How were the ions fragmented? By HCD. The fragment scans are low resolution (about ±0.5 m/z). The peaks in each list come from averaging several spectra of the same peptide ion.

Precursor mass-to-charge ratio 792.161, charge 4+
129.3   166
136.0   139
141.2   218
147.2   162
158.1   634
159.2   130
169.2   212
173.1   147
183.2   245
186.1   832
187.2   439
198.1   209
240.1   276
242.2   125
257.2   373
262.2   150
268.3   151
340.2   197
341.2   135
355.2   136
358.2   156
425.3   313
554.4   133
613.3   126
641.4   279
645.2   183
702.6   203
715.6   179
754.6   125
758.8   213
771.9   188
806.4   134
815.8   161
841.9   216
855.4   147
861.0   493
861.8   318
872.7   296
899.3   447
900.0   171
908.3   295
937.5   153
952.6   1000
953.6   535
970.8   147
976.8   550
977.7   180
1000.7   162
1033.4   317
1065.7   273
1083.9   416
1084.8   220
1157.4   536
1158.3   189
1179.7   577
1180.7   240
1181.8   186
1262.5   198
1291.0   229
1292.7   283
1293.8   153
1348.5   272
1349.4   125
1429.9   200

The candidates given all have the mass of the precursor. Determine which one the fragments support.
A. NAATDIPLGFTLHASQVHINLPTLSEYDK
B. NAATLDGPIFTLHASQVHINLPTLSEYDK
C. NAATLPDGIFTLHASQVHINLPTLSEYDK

Best fit: B
Totals of matched b and y ions: 28 for A, 32 for B and 28 for C.

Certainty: 99%
Marked peaks: 129.3: b3++ or y1-H2O | 147.2: y1 | 158.1: a2 | 169.2: b2-NH3 | 186.1: b2 | 240.1: b3-NH3 | 257.2: b3 | 262.2: y2 | 340.2: b4-H2O | 358.2: b4 | 425.3: y3 | 554.4: y4 | 641.4: y5 | 715.6: y12++ | 754.6: y6 | 841.9: y22+++ | 855.4: y7 | 861.0: y23+++ | 872.7: y15++ | 908.3: y16++ | 937.5: b18++ | 952.6: y8 | 953.6: y8 isotope | 970.8: y26+++ | 976.8: y17++ | 1033.4: y18++ | 1065.7: y9 | 1083.9: y19++ | 1157.4: y20++ | 1179.7: y10 | 1180.7: y10 isotope | 1262.5: y22++ | 1291.0: y23++ | 1292.7: y11 | 1293.8: y11 isotope | 1348.5: y24++ | 1429.9: y12